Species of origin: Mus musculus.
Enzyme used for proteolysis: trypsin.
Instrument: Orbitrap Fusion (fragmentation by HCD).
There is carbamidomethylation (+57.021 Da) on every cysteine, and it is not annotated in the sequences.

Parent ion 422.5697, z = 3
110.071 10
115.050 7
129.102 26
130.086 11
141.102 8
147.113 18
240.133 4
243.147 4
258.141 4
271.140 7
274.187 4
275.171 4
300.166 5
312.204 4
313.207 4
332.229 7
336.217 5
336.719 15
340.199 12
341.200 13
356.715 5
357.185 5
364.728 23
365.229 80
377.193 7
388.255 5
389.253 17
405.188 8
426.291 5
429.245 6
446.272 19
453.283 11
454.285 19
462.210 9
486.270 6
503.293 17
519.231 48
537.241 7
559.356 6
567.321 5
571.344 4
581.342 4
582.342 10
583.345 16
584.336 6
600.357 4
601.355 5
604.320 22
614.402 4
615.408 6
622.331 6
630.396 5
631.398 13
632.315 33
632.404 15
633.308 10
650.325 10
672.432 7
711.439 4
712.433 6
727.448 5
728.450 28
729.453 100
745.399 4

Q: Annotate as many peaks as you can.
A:
147.113 y1 +K
389.253 y2 +K[GG]
503.293 y3 +N
537.241 b6
650.325 b7 +L
129.102 y1-H2O
130.086 y1-NH3
486.270 y3-NH3
712.433 y5-NH3
405.188 b4-H2O
462.210 b5-H2O
519.231 b6-H2O
632.315 b7-H2O
745.399 b8-H2O
622.331 a7
115.050 internal GG
357.185 internal NK[GG]
110.071 Imm-H

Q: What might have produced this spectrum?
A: EGVHGGLINK[GG]K 99%

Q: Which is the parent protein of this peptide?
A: Profilin-1 (Pfn1, P62962), residues 117 to 127.

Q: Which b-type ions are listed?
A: b6 and b7.

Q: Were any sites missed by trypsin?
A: No.